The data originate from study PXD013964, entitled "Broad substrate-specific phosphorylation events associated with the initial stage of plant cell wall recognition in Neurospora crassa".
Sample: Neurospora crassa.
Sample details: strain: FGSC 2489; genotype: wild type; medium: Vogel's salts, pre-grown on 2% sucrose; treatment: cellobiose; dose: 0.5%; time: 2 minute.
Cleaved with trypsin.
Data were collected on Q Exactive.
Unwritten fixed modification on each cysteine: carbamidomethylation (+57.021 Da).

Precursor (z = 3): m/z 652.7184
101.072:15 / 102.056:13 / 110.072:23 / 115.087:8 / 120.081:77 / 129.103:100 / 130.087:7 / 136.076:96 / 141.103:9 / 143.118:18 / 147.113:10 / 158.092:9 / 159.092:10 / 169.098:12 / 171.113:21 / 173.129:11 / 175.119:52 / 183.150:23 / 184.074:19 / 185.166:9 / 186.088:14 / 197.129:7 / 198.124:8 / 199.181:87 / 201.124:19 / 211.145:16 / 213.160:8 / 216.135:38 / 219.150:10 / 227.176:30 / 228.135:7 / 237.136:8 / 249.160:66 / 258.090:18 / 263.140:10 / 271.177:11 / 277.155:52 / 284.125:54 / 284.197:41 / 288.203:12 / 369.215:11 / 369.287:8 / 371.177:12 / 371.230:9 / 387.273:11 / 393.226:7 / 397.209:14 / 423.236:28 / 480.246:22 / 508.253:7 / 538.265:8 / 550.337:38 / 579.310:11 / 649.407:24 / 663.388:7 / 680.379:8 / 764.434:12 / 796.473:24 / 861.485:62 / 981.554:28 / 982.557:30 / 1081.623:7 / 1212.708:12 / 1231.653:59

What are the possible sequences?
LLGLLSKPCIPLLDTFR (prob. 99%)

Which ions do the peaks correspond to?
a2 = 199.181, F immonium = 120.081, y7 = 861.485, y10 = 1231.653, y1 = 175.119, b3 = 284.197, b2 = 227.176, y3 = 423.236, y6 = 764.434, int. PCI = 371.177, int. GLLS = 371.230, y1-NH3 = 158.092, y4 = 538.265, y11^2+ = 680.379

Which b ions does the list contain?
b2 and b3.

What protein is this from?
cyclin-dependent kinase (div-4, Q7RZ48), residues 143 to 159.